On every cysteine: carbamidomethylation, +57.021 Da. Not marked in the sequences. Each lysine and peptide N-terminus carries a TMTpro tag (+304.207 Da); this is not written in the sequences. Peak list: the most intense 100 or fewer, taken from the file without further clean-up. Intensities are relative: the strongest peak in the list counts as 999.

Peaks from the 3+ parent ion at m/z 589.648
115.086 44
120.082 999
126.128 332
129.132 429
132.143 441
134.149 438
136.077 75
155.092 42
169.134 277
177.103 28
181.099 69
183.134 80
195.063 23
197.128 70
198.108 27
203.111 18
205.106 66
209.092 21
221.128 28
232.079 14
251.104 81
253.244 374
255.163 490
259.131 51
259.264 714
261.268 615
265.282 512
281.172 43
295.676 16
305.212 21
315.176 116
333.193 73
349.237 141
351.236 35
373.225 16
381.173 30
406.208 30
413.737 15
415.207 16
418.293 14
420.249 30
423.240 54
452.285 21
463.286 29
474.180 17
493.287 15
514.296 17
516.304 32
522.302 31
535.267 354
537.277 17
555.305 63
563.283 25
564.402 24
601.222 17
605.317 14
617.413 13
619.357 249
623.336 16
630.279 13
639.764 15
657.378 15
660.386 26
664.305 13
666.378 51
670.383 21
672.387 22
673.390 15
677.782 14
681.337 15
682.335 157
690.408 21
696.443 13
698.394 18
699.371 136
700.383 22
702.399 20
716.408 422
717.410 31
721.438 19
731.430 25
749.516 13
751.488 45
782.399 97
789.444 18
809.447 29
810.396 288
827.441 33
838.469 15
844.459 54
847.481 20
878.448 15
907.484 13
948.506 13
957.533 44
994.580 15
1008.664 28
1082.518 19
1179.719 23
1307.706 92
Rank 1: DDFQLQPPVTFR
Reliability: 0.99
Mods: only the fixed ones; Calculated mass: 1765.9324 Da; Share of listed intensity explained: 47%; Backbone bonds with an ion: 9 of 11; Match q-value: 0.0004; Peptide ends: one end was not made by the enzyme; Residues whose order the peaks leave open: T10-R12
Fragment matches: immonium F at 120.082, tag reporter at 126.128, tag reporter at 129.132, tag reporter at 132.143, tag reporter at 134.149, cleaved tag at 305.212, y3-NH3 at 406.208, y7-H2O++ at 413.737, b1 at 420.249, y3 at 423.240, y4 at 522.302, b2 at 535.267, y5 at 619.357, b3 at 682.335, y6-H2O at 698.394, y6-NH3 at 699.371, y6 at 716.408, y6 isotope at 717.410, a4 at 782.399, b4 at 810.396, y7-NH3 at 827.441, y7 at 844.459, y8 at 957.533

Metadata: Material from Cricetulus griseus was analysed. The sample: run type: fraction series; strain: CHO-K1 GS; material: cells; extract: tryptic peptides, high pH reversed-phase fraction; fraction: fraction 3. The protease used was trypsin. Instrument used: timsTOF Pro.